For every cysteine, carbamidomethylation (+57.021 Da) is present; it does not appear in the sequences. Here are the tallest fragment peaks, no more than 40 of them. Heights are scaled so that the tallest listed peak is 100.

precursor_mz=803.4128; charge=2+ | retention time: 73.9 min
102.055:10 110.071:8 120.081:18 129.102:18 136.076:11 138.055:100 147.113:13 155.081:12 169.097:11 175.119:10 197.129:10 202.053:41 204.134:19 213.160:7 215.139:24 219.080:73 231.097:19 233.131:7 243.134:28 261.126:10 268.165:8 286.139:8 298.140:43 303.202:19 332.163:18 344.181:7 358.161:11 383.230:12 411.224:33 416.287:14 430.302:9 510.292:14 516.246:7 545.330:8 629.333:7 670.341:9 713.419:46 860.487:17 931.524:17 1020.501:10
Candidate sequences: {"AM[+15.9949]LEDVAFPAEIVGK": 0.99}
Formula: C72H116N16O23S; Calculated mass: 1604.8120 Da; Precursor mass error: -0.6 ppm; Bond coverage: 10 of 14; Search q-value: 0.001; Precursor neutral mass: 1604.811 Da; Peptide ends: one end was not made by the enzyme; Order not fixed by the main ion series: A1-M2, E4-V6, P9-A10
Peak identities:
* 102.055 = imm E
* 120.081 = imm F
* 129.102 = y1-H2O
* 147.113 = y1
* 155.081 = b2-CH4SO
* 204.134 = y2
* 219.080 = b2
* 268.165 = b3-CH4SO
* 286.139 = DVA internal
* 298.140 = PAE internal
* 303.202 = y3
* 332.163 = b3
* 358.161 = LED internal
* 411.224 = PAEI internal
* 416.287 = y4
* 510.292 = PAEIV internal
* 545.330 = y5
* 713.419 = y7
* 860.487 = y8
* 931.524 = y9

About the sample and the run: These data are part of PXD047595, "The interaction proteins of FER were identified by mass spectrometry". The sample material stems from Arabidopsis thaliana. Proteolysis: trypsin. Fragmentation by HCD; spectra measured on Q Exactive Plus.